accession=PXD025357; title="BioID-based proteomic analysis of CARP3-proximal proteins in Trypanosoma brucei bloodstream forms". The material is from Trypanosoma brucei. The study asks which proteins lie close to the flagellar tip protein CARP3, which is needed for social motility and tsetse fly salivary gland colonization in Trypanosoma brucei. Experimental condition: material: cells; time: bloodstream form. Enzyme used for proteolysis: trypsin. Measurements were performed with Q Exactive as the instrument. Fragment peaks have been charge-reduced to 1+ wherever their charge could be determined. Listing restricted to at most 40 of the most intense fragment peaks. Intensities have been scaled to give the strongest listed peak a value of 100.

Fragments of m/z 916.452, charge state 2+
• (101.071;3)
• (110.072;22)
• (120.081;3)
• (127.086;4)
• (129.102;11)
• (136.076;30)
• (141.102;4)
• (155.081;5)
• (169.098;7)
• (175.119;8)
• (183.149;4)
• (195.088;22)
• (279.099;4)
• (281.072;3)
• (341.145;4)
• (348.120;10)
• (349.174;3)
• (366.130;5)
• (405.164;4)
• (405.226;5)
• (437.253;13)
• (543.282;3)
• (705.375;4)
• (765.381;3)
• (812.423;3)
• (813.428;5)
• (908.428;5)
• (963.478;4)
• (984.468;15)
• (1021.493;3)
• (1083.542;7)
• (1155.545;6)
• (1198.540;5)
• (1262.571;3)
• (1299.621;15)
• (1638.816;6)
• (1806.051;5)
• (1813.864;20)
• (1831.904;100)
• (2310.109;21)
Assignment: HGPIQTDVGDFIDVYR (99%)
Chemical formula: C82H122N22O26
Backbone bonds with an ion: 8 of 15
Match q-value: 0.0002
From protein: Mitochondrial import inner membrane translocase subunit TIM50 (Tb10.70.3070, Q38BI2)
Observed mass: 1830.889 Da
Residues whose order the peaks leave open: H1-G2, P3-I4, T6-D7, G9-D10, F11-D13, V14-Y15
Identified fragments: 175.119 y1, 437.253 y3, 812.423 y6, 984.468 y8, 1083.542 y9, 1299.621 y11, 195.088 b2, 405.226 b4, 1831.904 parent, 101.071 immonium Q, 110.072 immonium H, 120.081 immonium F, 136.076 immonium Y